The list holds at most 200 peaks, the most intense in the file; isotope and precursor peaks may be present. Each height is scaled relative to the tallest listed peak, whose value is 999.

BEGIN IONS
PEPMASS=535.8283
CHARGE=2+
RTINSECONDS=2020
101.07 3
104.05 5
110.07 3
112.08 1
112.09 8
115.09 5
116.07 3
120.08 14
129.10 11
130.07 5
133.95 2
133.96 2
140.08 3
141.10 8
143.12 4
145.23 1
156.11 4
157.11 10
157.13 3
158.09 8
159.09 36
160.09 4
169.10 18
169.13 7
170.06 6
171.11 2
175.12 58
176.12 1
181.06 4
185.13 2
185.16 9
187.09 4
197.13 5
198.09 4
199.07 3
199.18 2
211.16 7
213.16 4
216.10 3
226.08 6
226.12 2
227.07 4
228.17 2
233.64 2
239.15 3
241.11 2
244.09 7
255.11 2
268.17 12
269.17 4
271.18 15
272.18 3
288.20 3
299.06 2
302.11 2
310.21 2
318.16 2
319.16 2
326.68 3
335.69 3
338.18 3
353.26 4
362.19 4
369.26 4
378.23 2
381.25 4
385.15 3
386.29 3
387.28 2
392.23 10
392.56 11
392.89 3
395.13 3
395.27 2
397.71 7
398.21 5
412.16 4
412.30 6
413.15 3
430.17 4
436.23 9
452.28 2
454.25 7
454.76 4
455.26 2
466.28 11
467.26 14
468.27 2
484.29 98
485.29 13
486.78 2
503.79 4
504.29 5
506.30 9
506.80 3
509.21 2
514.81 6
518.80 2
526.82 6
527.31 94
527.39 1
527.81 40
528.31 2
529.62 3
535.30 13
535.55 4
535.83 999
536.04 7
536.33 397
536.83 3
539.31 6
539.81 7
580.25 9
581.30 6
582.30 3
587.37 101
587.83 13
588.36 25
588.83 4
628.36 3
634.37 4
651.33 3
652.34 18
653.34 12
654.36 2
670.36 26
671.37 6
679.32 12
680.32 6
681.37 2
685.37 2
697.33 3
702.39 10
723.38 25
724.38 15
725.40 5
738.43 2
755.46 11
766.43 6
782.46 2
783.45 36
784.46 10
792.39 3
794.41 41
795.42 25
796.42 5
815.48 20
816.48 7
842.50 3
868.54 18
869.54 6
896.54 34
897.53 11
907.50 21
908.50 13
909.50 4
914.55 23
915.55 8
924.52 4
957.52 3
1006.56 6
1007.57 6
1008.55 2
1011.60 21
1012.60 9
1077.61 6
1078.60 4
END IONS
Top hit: RVLDWILR [almost certain]
Modified residues: none; Molecular formula: C50H83N15O11; Calculated mass: 1069.6396 Da; Precursor mass error: +2.2 ppm; Explained intensity: 76%; Bonds covered: 7 of 7; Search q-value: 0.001; Source protein: Phosphoenolpyruvate carboxykinase [GTP] (pckG, B2URF0); Organism: Akkermansia muciniphila; Termini: one end was not made by the enzyme
Peak annotations: 112.09 = imm R-NH3; 157.11 = y1-H2O; 158.09 = y1-NH3; 159.09 = imm W; 160.09 = imm W 13C; 175.12 = y1; 176.12 = y1 13C; 185.16 = int. VL-CO; 213.16 = int. VL; 233.64 = b4-H2O++; 239.15 = b2-NH3; 271.18 = y2-NH3; 288.20 = y2; 302.11 = int. DW; 335.69 = b5++; 369.26 = b3; 392.23 = b6++; 466.28 = b4-H2O; 467.26 = b4-NH3; 484.29 = b4; 485.29 = b4 13C; 526.82 = precursor-H2O++; 527.31 = precursor-NH3++; 527.81 = precursor-NH3++ 13C; 535.83 = precursor++; 536.33 = precursor++ 13C; 536.83 = precursor++ 13C2; 587.37 = y4; 588.36 = y4 13C; 670.36 = b5; 671.37 = b5 13C; 685.37 = y5-NH3; 702.39 = y5; 755.46 = a6; 766.43 = b6-NH3; 783.45 = b6; 784.46 = b6 13C; 815.48 = y6; 816.48 = y6 13C; 868.54 = a7; 869.54 = a7 13C; 896.54 = b7; 914.55 = y7; 915.55 = y7 13C

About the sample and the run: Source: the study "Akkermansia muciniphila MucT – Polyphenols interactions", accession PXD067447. In terms of species, the sample is from Akkermansia muciniphila ATCC BAA-835. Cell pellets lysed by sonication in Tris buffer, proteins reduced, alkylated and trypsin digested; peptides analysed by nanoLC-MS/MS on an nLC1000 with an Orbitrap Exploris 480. Protease used: trypsin. Instrument used: Orbitrap Exploris 480. Fragmentation used: HCD.